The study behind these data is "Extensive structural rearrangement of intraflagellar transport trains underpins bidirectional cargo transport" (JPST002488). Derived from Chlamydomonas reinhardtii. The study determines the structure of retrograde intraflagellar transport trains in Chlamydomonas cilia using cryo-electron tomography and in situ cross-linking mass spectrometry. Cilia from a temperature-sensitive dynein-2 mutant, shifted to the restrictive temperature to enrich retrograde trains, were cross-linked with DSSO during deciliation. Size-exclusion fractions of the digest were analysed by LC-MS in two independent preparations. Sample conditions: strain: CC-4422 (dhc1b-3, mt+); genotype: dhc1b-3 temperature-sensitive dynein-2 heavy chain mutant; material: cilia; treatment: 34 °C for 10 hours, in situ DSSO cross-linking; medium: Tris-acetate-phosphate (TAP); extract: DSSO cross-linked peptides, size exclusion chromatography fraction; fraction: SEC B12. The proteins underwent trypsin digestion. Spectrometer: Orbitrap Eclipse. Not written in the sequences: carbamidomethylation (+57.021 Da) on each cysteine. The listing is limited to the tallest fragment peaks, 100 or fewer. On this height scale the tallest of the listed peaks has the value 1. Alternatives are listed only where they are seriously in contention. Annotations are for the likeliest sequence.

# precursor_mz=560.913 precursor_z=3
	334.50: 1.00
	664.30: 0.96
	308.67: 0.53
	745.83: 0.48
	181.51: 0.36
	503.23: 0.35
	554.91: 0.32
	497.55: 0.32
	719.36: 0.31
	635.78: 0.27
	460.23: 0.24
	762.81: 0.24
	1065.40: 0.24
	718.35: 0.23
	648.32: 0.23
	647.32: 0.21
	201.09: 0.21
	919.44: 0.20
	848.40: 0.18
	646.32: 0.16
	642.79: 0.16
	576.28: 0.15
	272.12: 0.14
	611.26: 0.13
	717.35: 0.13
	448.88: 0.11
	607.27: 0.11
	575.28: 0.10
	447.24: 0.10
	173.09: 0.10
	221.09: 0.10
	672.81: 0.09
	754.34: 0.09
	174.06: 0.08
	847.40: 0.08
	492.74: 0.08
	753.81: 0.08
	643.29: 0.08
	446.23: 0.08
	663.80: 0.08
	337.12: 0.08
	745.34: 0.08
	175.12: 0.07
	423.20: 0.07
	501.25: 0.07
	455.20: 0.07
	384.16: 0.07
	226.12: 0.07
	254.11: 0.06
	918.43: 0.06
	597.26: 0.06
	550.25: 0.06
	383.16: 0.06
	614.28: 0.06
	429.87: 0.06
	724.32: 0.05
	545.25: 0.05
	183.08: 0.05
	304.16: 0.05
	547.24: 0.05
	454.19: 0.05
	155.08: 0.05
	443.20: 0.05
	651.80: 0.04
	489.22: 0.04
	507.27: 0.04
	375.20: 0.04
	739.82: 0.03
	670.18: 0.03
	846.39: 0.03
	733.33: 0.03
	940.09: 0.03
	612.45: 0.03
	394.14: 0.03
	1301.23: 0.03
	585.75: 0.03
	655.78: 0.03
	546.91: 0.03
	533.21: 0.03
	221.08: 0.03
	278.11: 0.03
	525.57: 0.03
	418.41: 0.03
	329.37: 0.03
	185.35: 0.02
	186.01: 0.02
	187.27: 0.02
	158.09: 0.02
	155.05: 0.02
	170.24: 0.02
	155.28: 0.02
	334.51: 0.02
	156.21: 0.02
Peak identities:
158.09 y1-NH3
174.06 b1
175.12 y1
278.11 internal YGG
308.67 y7++
337.12 b2
394.14 b3
423.20 y10++
429.87 y15+++
443.20 y6-NH3
448.88 y16+++
460.23 y6
492.74 y11-NH3++
501.25 y11++
503.23 y17+++
533.21 b11++
550.25 y12-NH3++
554.91 parent-H2O+++
607.27 y14-NH3++
611.26 b12++
635.78 y15-NH3++
663.80 y16-H2O++
664.30 y16-NH3++
672.81 y16++
745.34 y17-H2O++
745.83 y17-NH3++
753.81 b17++
754.34 y17++
1065.40 b11
Suggested sequence: [Acetyl]-MYGGGGDRGGDRGGGGGR, 0.90
Elemental formula: C64H101N27O25S
Calculated mass: 1679.7183 Da
Share of listed intensity explained: 43%
Bond coverage: 8 of 17
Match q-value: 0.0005
Order taken from the database: G4-D7, G9-D11